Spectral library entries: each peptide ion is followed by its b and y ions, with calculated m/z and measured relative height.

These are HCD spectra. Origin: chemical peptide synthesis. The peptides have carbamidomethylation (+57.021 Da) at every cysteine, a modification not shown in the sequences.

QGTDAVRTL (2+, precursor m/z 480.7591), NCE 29
m/z=132.102, y=70, ion=y1
m/z=186.087, y=130, ion=b2
m/z=233.150, y=140, ion=y2
m/z=280.182, y=20, ion=y5^2+
m/z=287.135, y=50, ion=b3
m/z=364.688, y=20, ion=b7^2+
m/z=389.251, y=770, ion=y3
m/z=415.212, y=270, ion=b8^2+
m/z=488.319, y=900, ion=y4
m/z=559.356, y=1000, ion=y5
m/z=674.383, y=660, ion=y6
m/z=775.431, y=440, ion=y7
m/z=832.452, y=360, ion=y8

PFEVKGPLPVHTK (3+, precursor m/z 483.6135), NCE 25
m/z=147.113, y=60, ion=y1
m/z=245.128, y=120, ion=b2
m/z=248.160, y=70, ion=y2
m/z=291.174, y=100, ion=y5^2+
m/z=374.171, y=110, ion=b3
m/z=378.208, y=30, ion=b7^2+
m/z=385.219, y=40, ion=y3
m/z=424.753, y=90, ion=y8^2+
m/z=434.750, y=130, ion=b8^2+
m/z=473.239, y=100, ion=b4
m/z=483.276, y=90, ion=b9^2+
m/z=484.288, y=1000, ion=y4
m/z=488.801, y=80, ion=y9^2+
m/z=538.335, y=90, ion=y10^2+
m/z=581.341, y=430, ion=y5
m/z=601.334, y=120, ion=b5
m/z=602.856, y=320, ion=y11^2+
m/z=651.864, y=50, ion=b12^2+
m/z=658.356, y=40, ion=b6
m/z=676.390, y=550, ion=y12^2+
m/z=694.425, y=40, ion=y6
m/z=791.477, y=40, ion=y7
m/z=848.499, y=120, ion=y8
m/z=868.493, y=30, ion=b8
m/z=1064.614, y=10, ion=b10

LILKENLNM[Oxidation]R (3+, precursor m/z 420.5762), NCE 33
m/z=175.119, y=113, ion=y1
m/z=227.175, y=253, ion=b2
m/z=322.154, y=85, ion=y2
m/z=436.197, y=310, ion=y3
m/z=460.735, y=718, ion=y7^2+
m/z=517.277, y=394, ion=y8^2+
m/z=549.281, y=141, ion=y4
m/z=573.819, y=99, ion=y9^2+
m/z=663.324, y=366, ion=y5
m/z=792.367, y=1000, ion=y6
m/z=920.462, y=211, ion=y7

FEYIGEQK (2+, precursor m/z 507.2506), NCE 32
m/z=147.113, y=61, ion=y1
m/z=275.171, y=333, ion=y2
m/z=277.118, y=1000, ion=b2
m/z=404.214, y=45, ion=y3
m/z=440.182, y=136, ion=b3
m/z=461.235, y=818, ion=y4
m/z=574.320, y=394, ion=y5
m/z=737.383, y=894, ion=y6
m/z=866.425, y=197, ion=y7

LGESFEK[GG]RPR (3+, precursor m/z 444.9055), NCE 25
m/z=171.113, y=50, ion=b2
m/z=335.709, y=20, ion=y4^2+
m/z=473.764, y=20, ion=y6^2+
m/z=517.281, y=140, ion=y7^2+
m/z=581.802, y=260, ion=y8^2+
m/z=610.313, y=1000, ion=y9^2+

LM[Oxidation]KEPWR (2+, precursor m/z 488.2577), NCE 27
m/z=175.119, y=100, ion=y1
m/z=261.127, y=200, ion=b2
m/z=358.198, y=130, ion=y5^2+
m/z=389.222, y=40, ion=b3
m/z=431.716, y=450, ion=y6^2+
m/z=458.251, y=540, ion=y3
m/z=518.264, y=110, ion=b4
m/z=587.294, y=340, ion=y4
m/z=715.389, y=1000, ion=y5
m/z=862.424, y=50, ion=y6

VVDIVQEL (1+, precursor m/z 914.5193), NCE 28
m/z=132.102, y=100, ion=y1
m/z=199.144, y=110, ion=b2
m/z=261.145, y=40, ion=y2
m/z=314.171, y=740, ion=b3
m/z=389.203, y=210, ion=y3
m/z=427.255, y=1000, ion=b4
m/z=488.271, y=100, ion=y4
m/z=526.324, y=310, ion=b5
m/z=601.356, y=10, ion=y5
m/z=654.382, y=130, ion=b6
m/z=783.425, y=180, ion=b7

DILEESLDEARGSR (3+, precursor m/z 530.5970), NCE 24
m/z=229.118, y=230, ion=b2
m/z=338.180, y=20, ion=y6^2+
m/z=342.202, y=60, ion=b3
m/z=395.694, y=20, ion=y7^2+
m/z=452.236, y=20, ion=y8^2+
m/z=471.245, y=20, ion=b4
m/z=495.752, y=110, ion=y9^2+
m/z=560.273, y=310, ion=y10^2+
m/z=624.794, y=560, ion=y11^2+
m/z=681.336, y=1000, ion=y12^2+

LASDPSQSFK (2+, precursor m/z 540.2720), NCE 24
m/z=147.113, y=30, ion=y1
m/z=185.128, y=590, ion=b2
m/z=272.160, y=70, ion=b3
m/z=294.181, y=10, ion=y2
m/z=347.182, y=130, ion=y6^2+
m/z=381.213, y=30, ion=y3
m/z=387.187, y=150, ion=b4
m/z=404.695, y=10, ion=y7^2+
m/z=448.211, y=50, ion=y8^2+
m/z=483.730, y=50, ion=y9^2+
m/z=484.240, y=20, ion=b5
m/z=596.304, y=20, ion=y5
m/z=693.357, y=630, ion=y6
m/z=808.384, y=130, ion=y7
m/z=895.416, y=1000, ion=y8
m/z=933.431, y=10, ion=b9
m/z=966.453, y=210, ion=y9